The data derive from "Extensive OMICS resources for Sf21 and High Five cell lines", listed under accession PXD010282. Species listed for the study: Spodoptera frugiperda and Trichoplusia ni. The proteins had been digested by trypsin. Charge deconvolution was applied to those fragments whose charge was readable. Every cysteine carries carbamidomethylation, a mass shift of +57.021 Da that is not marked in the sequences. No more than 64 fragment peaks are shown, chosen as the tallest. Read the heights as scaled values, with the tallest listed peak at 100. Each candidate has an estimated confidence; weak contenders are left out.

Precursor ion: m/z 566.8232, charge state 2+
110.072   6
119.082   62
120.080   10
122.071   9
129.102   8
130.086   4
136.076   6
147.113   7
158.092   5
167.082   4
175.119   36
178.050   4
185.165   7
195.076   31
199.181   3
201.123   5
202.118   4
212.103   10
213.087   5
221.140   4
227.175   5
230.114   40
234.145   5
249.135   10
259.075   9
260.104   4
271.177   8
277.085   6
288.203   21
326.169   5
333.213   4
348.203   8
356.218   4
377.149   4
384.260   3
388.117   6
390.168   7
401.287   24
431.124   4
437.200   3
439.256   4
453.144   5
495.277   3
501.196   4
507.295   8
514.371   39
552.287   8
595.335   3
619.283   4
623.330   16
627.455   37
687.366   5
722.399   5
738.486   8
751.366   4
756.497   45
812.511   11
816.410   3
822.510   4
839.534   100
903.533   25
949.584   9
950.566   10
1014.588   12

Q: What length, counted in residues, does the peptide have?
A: It contains 9 residues.

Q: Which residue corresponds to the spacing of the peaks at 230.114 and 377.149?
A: With a residue mass of 147.035, methionine (M) with oxidation matches the gap of 147.035.

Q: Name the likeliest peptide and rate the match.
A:
* TQM(ox)ELLILR, probability 0.99

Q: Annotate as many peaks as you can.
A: 175.119: y_1 +R, 288.203: y_2 +L, 401.287: y_3 +I, 514.371: y_4 +L, 627.455: y_5 +L, 756.497: y_6 +E, 903.533: y_7 +M(ox), 230.114: b_2 +TQ, 377.149: b_3 +M(ox), 158.092: y_1-NH3, 271.177: y_2-NH3, 384.260: y_3-NH3, 738.486: y_6-H2O, 839.534: y_7-CH4SO, 507.295: y_8-H2O(2+), 212.103: b_2-H2O, 213.087: b_2-NH3, 202.118: a_2, 199.181: int LL-CO, 227.175: int LL, 259.075: int M(ox)E-H2O, 277.085: int M(ox)E, 356.218: int ELL, 390.168: int M(ox)EL